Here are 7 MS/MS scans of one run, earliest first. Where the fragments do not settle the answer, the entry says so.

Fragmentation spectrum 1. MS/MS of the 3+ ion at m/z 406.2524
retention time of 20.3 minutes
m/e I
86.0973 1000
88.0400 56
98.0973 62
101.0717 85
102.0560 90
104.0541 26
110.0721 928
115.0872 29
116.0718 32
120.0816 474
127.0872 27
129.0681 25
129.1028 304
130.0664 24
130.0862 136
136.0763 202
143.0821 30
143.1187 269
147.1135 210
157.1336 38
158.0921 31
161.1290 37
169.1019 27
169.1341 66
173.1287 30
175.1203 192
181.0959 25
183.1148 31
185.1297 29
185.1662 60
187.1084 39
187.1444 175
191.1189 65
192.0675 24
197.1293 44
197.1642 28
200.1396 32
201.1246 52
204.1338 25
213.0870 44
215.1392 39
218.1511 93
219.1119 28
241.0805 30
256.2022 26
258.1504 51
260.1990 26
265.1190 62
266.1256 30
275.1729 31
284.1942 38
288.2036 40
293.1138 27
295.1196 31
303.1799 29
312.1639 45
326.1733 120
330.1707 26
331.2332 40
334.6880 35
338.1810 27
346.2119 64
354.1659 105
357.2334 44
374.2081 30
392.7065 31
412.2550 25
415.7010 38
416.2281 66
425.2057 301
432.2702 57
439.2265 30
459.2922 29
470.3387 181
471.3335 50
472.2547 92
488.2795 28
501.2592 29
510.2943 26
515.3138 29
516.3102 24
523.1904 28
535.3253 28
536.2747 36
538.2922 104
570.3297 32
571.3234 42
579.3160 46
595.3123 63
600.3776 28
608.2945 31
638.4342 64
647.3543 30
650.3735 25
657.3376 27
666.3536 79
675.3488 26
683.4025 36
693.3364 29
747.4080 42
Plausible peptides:
1) TLK(+14.02)IPAM(+15.99)TIAK	probable
Labelled peaks:
- L/I immonium, 86.0973
- M immonium, 104.0541
- y1-18, 129.1028
- y1-17, 130.0862
- y1, 147.1135
- a2, 187.1444
- b2-18, 197.1293
- y2-18, 200.1396
- y2-17, 201.1246
- b2, 215.1392
- y2, 218.1511
- b5^2, 284.1942
- y3, 331.2332
- y7^2, 374.2081
- b4, 470.3387
- y5, 579.3160
- b6, 638.4342
- y7, 747.4080

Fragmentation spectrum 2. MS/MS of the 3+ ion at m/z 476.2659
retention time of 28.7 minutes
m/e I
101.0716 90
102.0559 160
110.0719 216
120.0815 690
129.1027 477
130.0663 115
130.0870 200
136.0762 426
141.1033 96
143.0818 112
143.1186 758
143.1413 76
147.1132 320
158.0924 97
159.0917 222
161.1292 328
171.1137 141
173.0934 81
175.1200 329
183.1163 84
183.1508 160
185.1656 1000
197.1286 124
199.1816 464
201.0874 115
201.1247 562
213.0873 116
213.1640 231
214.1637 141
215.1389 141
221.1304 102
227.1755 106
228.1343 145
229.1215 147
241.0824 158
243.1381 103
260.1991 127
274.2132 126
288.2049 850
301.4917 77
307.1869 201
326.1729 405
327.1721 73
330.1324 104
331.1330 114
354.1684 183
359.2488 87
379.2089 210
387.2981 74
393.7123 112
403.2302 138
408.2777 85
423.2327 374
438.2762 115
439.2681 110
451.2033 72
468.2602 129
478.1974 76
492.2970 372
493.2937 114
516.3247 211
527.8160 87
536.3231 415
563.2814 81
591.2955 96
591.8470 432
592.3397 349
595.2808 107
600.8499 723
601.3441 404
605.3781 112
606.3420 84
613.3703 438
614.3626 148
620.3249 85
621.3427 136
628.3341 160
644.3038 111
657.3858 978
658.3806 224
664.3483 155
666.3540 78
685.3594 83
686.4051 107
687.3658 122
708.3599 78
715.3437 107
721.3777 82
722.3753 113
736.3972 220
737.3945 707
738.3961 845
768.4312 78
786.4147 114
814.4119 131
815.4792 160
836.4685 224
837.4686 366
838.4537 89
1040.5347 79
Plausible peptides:
1) VAEK(+14.02)EGWPLDIR	uncertain
2) VAE(+14.02)KEGWPLDIR	outside chance
3) VAEKE(+14.02)GWPLDIR	outside chance
Localization is not certain.
Labelled peaks for the leading candidate:
- E immonium, 102.0559
- a2, 143.1186
- y1-17, 158.0924
- W immonium, 159.0917
- b2, 171.1137
- y1, 175.1200
- y2, 288.2049
- y5^2, 307.1869
- y3, 403.2302
- y5, 613.3703
- y10-17^2, 620.3249
- b6, 628.3341
- a7, 786.4147
- b7, 814.4119
- y7-18, 838.4537

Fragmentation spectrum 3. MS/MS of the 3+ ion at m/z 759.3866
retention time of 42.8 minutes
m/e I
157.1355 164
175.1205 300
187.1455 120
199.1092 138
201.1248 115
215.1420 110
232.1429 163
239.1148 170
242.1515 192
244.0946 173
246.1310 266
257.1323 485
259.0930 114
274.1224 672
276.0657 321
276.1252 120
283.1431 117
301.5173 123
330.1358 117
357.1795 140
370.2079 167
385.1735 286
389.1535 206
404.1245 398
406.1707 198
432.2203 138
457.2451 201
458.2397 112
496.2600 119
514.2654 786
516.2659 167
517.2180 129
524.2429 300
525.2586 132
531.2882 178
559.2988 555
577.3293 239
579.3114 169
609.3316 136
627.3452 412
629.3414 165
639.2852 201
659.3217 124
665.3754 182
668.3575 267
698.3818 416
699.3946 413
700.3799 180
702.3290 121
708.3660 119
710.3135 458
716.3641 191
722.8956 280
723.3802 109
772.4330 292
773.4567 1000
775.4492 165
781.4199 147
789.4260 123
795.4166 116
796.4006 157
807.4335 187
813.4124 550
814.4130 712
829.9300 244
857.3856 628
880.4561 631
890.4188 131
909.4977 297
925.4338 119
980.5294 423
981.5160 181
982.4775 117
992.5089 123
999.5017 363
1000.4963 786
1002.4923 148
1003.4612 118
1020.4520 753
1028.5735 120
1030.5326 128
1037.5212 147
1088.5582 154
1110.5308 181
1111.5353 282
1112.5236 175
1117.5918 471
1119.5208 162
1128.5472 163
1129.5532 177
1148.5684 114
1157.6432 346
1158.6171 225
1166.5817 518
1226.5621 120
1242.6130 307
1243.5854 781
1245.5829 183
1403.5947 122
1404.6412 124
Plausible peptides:
1) VTYK(+14.02)APVPTGEVYFADSFDR	probable
Labelled peaks:
- y1, 175.1205
- b2, 201.1248
- y4, 524.2429
- b5, 577.3293
- b11^2, 579.3114
- y5, 639.2852
- y6, 710.3135
- b7, 773.4567
- y7, 857.3856
- y8, 1020.4520
- b10, 1028.5735
- y9, 1119.5208
- b11, 1157.6432

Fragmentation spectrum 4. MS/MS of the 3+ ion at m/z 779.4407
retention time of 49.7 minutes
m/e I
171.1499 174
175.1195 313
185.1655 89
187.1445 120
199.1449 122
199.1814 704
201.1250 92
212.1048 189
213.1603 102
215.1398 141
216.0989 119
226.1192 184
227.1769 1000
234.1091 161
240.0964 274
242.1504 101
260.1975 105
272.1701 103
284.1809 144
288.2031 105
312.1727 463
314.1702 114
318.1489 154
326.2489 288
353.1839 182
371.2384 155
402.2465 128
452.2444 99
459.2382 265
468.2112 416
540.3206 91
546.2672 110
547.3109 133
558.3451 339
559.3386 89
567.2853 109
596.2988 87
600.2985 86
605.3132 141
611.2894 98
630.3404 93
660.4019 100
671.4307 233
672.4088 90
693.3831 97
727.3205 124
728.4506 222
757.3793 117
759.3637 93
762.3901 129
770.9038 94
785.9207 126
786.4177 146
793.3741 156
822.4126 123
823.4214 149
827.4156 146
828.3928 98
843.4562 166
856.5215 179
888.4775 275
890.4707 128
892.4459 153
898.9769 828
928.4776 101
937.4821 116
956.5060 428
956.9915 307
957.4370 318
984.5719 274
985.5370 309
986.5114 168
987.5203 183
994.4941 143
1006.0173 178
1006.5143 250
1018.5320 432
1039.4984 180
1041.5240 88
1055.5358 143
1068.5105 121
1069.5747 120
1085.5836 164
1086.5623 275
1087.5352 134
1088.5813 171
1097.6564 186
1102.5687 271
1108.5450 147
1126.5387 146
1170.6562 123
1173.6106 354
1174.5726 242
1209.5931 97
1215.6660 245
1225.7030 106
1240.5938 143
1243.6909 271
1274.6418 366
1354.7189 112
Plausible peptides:
1) LLVVDPETDEQLQK(+57.02)LGVQVR	outside chance
2) LLVVDPETDE(+57.02)QLQKLGVQVR	outside chance
3) LLVVDPETD(+57.02)EQLQKLGVQVR	outside chance
4) LLVVDPE(+57.02)TDEQLQKLGVQVR	outside chance
Localization is not certain.
Labelled peaks for the leading candidate:
- y1, 175.1195
- a2, 199.1814
- b2, 227.1769
- internal VVD, 314.1702
- b3, 326.2489
- y3, 402.2465
- y5, 558.3451
- y6, 671.4307
- y13^2, 785.9207
- y13^2 iso1, 786.4177
- y7, 856.5215
- y15-17^2, 890.4707
- y15^2, 898.9769
- y16^2, 956.5060
- y17^2, 1006.0173
- y17^2 iso1, 1006.5143

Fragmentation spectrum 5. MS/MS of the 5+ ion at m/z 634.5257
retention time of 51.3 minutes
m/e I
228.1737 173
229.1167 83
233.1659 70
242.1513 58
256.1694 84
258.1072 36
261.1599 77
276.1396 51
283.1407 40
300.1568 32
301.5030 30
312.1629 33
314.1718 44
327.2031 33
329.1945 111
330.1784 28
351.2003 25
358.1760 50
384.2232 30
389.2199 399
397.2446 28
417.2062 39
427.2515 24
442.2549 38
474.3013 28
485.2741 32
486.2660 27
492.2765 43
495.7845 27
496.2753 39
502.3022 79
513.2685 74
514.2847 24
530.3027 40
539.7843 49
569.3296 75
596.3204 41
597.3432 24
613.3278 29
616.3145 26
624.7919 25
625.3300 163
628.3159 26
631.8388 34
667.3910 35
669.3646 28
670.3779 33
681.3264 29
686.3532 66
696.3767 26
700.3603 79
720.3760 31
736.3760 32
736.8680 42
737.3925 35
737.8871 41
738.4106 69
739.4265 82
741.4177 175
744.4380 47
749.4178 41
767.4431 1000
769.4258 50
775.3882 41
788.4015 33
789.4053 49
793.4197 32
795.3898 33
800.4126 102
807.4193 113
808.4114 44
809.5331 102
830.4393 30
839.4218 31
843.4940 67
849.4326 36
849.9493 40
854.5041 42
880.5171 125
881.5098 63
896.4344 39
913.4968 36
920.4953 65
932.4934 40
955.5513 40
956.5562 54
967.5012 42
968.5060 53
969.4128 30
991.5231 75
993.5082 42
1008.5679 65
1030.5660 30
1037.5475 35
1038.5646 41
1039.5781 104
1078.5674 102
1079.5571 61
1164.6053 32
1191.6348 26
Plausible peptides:
1) K(+27.99)VADALTNAVAHVDDM(+15.99)PNALSALSDLHAHK	uncertain
Labelled peaks:
- a2, 228.1737
- b2, 256.1694
- b3, 327.2031
- a5, 485.2741
- y4, 492.2765
- y9^2, 496.2753
- b5, 513.2685
- y10^2, 539.7843
- y11^2, 596.3204
- y12^2, 631.8388
- y6, 720.3760
- y14^2, 737.3925
- y7-18, 789.4053
- y7, 807.4193
- y8, 920.4953
- y9, 991.5231
- y10, 1078.5674
- y11, 1191.6348

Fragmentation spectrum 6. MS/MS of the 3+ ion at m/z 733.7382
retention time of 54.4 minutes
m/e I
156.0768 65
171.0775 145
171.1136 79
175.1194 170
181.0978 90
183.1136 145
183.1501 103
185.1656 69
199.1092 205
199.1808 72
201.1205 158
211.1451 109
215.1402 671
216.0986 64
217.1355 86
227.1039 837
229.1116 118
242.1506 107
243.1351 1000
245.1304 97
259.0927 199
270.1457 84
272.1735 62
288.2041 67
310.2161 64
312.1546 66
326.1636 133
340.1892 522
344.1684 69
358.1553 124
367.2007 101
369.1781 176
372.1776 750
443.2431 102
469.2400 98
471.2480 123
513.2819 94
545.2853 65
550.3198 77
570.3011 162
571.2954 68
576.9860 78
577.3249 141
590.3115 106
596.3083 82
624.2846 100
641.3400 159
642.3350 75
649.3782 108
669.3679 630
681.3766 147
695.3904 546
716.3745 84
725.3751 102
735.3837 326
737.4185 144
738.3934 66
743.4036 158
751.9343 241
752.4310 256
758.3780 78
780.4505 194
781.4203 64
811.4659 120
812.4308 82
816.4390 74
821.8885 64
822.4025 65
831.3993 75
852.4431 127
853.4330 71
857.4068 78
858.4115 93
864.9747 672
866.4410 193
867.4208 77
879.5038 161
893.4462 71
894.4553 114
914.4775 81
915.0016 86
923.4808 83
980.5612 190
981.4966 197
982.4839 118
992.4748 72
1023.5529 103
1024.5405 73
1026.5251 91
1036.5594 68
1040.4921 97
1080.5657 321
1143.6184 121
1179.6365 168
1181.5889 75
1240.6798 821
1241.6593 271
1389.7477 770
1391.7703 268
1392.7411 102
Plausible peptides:
1) IEEVPELPLVVEDK(+14.02)VEGYK	uncertain
2) IEEVPELPLVVEDKVE(+14.02)GYK	outside chance
Localization is not certain.
Labelled peaks for the leading candidate:
- a2, 215.1402
- b2, 243.1351
- internal PLV, 310.2161
- internal PEL, 340.1892
- y3, 367.2007
- b3, 372.1776
- b4, 471.2480
- y10^2, 590.3115
- y12^2, 695.3904
- y6, 737.4185
- y13-17^2, 743.4036
- y13^2, 751.9343
- y13^2 iso1, 752.4310
- y14^2, 816.4390
- y7, 852.4431
- y15^2, 864.9747
- y8, 981.4966
- y9, 1080.5657
- y10, 1179.6365
- y12, 1389.7477

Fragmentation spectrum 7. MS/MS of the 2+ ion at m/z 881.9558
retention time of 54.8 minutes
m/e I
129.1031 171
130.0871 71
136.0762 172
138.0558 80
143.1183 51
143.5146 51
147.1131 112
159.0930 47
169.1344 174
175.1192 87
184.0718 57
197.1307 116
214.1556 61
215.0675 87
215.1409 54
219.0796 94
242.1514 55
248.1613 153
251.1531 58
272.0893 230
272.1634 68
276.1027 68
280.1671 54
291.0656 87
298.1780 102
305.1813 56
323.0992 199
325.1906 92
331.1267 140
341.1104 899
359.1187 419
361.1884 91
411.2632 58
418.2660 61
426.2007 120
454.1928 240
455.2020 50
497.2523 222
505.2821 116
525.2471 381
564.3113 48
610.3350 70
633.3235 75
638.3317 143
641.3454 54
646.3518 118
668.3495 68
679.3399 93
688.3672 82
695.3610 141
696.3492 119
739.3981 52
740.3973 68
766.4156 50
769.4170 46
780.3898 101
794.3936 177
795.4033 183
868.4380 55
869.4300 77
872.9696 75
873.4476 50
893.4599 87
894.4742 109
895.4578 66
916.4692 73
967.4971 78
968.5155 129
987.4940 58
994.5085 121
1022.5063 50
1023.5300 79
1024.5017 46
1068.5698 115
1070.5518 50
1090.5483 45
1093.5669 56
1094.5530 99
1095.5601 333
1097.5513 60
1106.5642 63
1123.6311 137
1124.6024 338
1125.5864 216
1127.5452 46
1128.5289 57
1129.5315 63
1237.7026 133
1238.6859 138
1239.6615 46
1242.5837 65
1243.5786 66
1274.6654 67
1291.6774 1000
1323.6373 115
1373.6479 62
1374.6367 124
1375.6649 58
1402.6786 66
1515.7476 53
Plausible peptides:
1) (+27.99)-EGGSIPVTLTFQEATGK	probable
Labelled peaks:
- y1-18, 129.1031
- y1-17, 130.0871
- y1, 147.1131
- b2, 215.0675
- b3, 272.0893
- internal SIP-18, 280.1671
- internal SIP, 298.1780
- y3, 305.1813
- a4, 331.1267
- b4-18, 341.1104
- b4, 359.1187
- internal IPVT, 411.2632
- b5-18, 454.1928
- y6, 633.3235
- y12^2, 646.3518
- y15-17^2, 766.4156
- y7, 780.3898
- prec-17^2, 873.4476
- y9, 994.5085
- y10, 1095.5601
- y12-17, 1274.6654
- y12, 1291.6774

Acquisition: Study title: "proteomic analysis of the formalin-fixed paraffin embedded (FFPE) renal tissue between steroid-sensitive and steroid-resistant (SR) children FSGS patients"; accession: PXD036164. Sample organism: Homo sapiens. Sample conditions: material: kidney biopsy, formalin-fixed paraffin-embedded; clinical group: focal segmental glomerulosclerosis (children). Enzyme used for proteolysis: trypsin. Fragment spectra were generated by HCD and measured on Q Exactive HF.